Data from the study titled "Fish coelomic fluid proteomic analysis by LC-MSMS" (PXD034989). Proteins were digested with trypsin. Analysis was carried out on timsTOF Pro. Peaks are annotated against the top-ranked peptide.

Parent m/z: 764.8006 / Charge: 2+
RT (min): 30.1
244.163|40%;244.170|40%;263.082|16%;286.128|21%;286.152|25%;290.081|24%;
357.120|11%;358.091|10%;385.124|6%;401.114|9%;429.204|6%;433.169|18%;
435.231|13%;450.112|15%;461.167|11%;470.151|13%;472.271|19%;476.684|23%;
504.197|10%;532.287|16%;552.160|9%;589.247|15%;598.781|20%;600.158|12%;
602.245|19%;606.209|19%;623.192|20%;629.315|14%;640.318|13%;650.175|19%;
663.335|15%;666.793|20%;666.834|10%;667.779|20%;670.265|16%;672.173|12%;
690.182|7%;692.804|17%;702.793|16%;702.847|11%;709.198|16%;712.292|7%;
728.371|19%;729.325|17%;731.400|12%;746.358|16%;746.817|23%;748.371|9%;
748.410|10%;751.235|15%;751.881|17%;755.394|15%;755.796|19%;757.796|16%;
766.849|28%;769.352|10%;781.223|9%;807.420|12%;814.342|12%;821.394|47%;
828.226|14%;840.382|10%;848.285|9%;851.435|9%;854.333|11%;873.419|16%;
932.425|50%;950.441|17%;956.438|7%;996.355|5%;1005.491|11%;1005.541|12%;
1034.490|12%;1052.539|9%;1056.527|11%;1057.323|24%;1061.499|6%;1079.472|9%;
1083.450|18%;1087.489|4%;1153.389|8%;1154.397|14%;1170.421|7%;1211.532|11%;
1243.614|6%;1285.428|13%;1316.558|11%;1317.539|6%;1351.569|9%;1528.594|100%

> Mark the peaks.
y2 +PK = 244.163, y4 +LD = 472.271, y7 +GYE = 821.394, y8 +E = 950.441, y9 +E = 1079.472, b2 +C[+57.0215]E = 290.081, b3 +C[+57.0215] = 450.112, b8 = 1057.323, b9 +L = 1170.421, b10 +D = 1285.428, y6-H2O = 746.358, y8-H2O = 932.425, y9-H2O = 1061.499, b5-H2O = 690.182, precursor-H2O++ = 755.796, precursor = 1528.594

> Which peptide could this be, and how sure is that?
1. C[+57.0215]EC[+57.0215]EEGYELDPK | almost certain, 99%

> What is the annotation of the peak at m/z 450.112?
m/z 450.112, ion b3, the first 3 residues (CEC), charge 1+.

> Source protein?
Low density lipoprotein receptor b (A0A8K9UGK3, Oncorhynchus mykiss), residues 382 to 393; it is shared, with other genes numbering 23.

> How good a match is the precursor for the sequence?
Error in ppm: +0.6 (calculated m/z 764.8002).

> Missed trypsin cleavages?
None were missed.